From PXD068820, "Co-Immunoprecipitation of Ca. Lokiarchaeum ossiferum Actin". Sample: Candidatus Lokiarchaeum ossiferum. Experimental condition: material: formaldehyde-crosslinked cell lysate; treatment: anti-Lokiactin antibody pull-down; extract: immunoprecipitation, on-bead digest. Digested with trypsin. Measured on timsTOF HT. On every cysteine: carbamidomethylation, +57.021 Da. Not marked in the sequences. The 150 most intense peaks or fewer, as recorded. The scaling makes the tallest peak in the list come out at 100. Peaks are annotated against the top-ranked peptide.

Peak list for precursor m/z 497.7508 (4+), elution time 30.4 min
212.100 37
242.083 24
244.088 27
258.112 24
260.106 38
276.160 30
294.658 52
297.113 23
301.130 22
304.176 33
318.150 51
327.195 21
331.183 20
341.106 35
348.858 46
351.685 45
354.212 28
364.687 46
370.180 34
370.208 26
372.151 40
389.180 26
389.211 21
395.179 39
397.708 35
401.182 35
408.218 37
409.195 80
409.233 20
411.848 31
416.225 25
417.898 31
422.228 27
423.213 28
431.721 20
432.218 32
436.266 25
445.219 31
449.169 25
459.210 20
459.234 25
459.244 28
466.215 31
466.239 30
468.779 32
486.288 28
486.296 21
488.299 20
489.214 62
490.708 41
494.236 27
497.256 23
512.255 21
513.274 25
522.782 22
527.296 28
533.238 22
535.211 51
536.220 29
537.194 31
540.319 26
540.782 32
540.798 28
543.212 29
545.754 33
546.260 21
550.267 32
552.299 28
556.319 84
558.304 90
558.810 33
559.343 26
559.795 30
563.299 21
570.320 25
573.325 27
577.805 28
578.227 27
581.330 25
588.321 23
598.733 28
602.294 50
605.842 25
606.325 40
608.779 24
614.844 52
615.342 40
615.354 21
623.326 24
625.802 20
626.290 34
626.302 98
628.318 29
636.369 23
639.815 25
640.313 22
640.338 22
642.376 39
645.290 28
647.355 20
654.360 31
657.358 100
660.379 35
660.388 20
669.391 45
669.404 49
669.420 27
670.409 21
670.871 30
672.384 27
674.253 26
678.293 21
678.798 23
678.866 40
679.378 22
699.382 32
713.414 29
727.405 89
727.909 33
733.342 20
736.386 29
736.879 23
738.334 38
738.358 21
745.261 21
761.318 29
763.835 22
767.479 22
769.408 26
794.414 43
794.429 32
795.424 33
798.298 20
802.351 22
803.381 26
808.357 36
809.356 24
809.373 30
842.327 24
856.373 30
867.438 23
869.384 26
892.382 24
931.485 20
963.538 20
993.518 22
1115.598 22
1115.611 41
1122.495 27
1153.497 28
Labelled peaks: no ion series assigned
Rank 1: not identified